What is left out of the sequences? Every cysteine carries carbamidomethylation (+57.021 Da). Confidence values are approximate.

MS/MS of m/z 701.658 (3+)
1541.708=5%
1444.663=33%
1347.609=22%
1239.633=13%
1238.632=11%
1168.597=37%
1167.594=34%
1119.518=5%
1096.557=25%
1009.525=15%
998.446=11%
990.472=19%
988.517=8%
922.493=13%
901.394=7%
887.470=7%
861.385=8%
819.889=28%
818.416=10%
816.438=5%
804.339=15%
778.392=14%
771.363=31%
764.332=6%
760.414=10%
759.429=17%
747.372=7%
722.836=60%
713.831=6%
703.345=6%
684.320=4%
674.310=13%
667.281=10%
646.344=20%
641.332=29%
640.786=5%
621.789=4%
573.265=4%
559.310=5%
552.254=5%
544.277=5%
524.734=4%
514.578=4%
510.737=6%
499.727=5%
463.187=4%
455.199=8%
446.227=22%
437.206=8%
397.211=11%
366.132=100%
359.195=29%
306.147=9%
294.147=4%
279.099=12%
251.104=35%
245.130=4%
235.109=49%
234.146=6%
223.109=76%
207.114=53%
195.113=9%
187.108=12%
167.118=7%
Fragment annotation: 234.146: y(2), 397.211: y(3), 544.277: y(4), 641.332: y(5), 778.392: y(6), 990.472: y(8), 1119.518: y(9), 1347.609: y(11), 674.310: y(11)^2+, 1444.663: y(12), 722.836: y(12)^2+, 1541.708: y(13), 771.363: y(13)^2+, 819.889: y(14)^2+, 251.104: b(2), 366.132: b(3), 713.831: y(12)-H2O^2+, 223.109: a(2), 167.118: int. PP-CO, 195.113: int. PP, 245.130: int. PF, 279.099: int. YD, 455.199: int. PPME, 552.254: int. PPPME, 667.281: int. PPMEPD
Peptide: SYDVPPPPMEPDHPFYSK
Estimated confidence: 99%
Chemical formula: C98H135N21O29S
Calculated mass: 2101.9455 Da
Matched intensity: 52%
Cleavages seen: 13 of 17
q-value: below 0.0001
Species: Zalophus californianus
Order not shown by the fragments: S1-Y2, P8-M9, P11-D12, S17-K18

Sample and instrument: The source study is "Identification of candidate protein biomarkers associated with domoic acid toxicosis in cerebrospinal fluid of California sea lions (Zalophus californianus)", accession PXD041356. The sample was taken from Zalophus californianus. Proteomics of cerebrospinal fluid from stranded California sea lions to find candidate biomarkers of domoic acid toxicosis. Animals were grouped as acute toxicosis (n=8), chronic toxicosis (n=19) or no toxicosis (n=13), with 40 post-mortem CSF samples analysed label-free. Sample conditions: material: cerebrospinal fluid; setting: stranded animals in rehabilitation, collected post-mortem. Enzymatic digestion was performed using trypsin. Acquisition instrument: Orbitrap Fusion Lumos.